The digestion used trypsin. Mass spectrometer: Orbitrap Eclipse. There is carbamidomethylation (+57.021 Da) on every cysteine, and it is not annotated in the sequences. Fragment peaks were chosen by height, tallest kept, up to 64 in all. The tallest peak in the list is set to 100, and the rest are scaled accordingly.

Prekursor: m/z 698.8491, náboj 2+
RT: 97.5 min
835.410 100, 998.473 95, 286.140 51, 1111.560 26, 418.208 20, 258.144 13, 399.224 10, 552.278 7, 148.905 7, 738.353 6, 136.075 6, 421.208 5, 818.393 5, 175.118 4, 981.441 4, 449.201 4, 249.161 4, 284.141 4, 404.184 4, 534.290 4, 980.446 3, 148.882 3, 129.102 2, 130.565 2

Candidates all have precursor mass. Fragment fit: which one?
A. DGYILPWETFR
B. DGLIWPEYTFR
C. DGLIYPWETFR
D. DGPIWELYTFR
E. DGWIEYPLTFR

Candidate C: DGLIYPWETFR. Compare the matched b and y ions: 6 for A, 5 for B, 9 for C, 1 for D and 1 for E.

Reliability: very strong, 99%
Interpreted peaks: y_1 at 175.118, y_4 at 552.278, y_5 at 738.353, y_6 at 835.410, y_6^2+ at 418.208, y_7 at 998.473, y_8 at 1111.560, b_3 at 286.140, b_4 at 399.224, y_7-17 at 981.441, a_3 at 258.144, int. PW at 284.141, imm Y at 136.075